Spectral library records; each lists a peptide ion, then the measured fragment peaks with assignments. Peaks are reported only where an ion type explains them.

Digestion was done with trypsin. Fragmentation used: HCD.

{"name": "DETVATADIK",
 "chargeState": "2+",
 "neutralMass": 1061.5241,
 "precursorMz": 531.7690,
 "mz_array": [84.08, 86.10, 129.10, 147.11, 173.13, 183.11, 187.07, 201.12, 217.08, 245.08, 260.20, 288.12, 328.11, 346.12, 375.22, 446.26, 547.30, 618.34, 717.41, 818.46],
 "intensity_array": [85, 202, 257, 250, 292, 87, 101, 165, 645, 607, 358, 82, 439, 281, 88, 95, 294, 999, 450, 499],
 "ion": ["imm K-17", "imm L/I", "y1-18", "y1", "TV-28 internal", "TV-18 internal", "AD internal", "TV internal", "a2", "b2", "y2", "TAD internal", "b3-18", "b3", "y3", "y4", "y5", "y6", "y7", "y8"]}
How sure: 0.99

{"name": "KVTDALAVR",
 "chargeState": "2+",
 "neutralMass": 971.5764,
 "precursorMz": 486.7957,
 "mz_array": [84.08, 86.10, 175.12, 274.19, 458.31, 478.29, 529.34, 644.37, 745.42, 844.48],
 "intensity_array": [392, 527, 510, 348, 136, 182, 240, 129, 999, 423],
 "ion": ["imm K-17", "imm L/I", "y1", "y2", "y4", "precursor-17^2", "y5", "y6", "y7", "y8"]}
How sure: 0.99

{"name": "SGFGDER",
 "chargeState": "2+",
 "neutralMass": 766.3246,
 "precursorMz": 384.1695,
 "mz_array": [84.04, 102.05, 112.09, 117.07, 120.08, 145.06, 158.09, 175.12, 177.10, 205.10, 304.16, 419.19, 476.21, 623.28, 680.30],
 "intensity_array": [84, 60, 65, 101, 951, 190, 105, 616, 213, 67, 999, 96, 714, 257, 177],
 "ion": ["imm E-18", "imm E", "imm R-17", "a2", "imm F", "b2", "y1-17", "y1", "GF-28 internal", "GF internal", "y2", "y3", "y4", "y5", "y6"]}
How sure: 0.99